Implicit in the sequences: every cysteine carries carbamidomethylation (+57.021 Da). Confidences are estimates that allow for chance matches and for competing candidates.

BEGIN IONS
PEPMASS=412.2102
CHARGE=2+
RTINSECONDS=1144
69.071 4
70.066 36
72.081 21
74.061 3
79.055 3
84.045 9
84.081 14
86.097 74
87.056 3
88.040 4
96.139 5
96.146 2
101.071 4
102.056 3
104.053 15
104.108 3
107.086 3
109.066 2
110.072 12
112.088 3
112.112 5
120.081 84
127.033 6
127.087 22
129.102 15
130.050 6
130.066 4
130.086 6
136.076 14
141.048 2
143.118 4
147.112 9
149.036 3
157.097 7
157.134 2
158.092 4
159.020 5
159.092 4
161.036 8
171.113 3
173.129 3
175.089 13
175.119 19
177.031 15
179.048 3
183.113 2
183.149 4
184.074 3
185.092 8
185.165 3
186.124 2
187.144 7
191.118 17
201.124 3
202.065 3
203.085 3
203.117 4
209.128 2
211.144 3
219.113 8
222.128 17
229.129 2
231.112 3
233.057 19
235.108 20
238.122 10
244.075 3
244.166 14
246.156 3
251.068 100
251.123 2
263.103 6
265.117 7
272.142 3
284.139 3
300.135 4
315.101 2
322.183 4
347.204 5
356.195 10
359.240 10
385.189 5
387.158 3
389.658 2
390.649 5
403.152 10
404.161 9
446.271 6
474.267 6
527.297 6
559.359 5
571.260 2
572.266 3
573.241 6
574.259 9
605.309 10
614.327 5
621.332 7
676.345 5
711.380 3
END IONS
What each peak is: immonium L/I 86.10; immonium D 88.04; immonium M 104.05; immonium R-NH3 112.09; immonium F 120.08; y1-NH3 158.09; y1 175.12; a2 191.12; b2 219.11; y2-NH3 229.13; y2 246.16; y3 359.24; y4 474.27; y5 605.31; y6 676.35
ID: FAMDIAR, near certain
Modifications: none
Formula: C36H58N10O10S
Calculated monoisotopic mass: 822.4058 Da
Precursor mass error: +0.0 ppm
Backbone bonds with an ion: 6 of 6
Neutral mass: 822.406 Da
Residues whose order the peaks leave open: none

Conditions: Proteins of the sea anemone Heteractis magnifica tentacle and column were profiled by integrating transcriptome and shotgun proteomics to catalogue venom and functional protein families. This deposit holds tissue proteome runs; the tissues were compared descriptively. Sample conditions: organism: Heteractis magnifica; material: tentacle tissue. Peptides were generated by digestion with trypsin. Fragmentation by HCD; spectra measured on Q Exactive.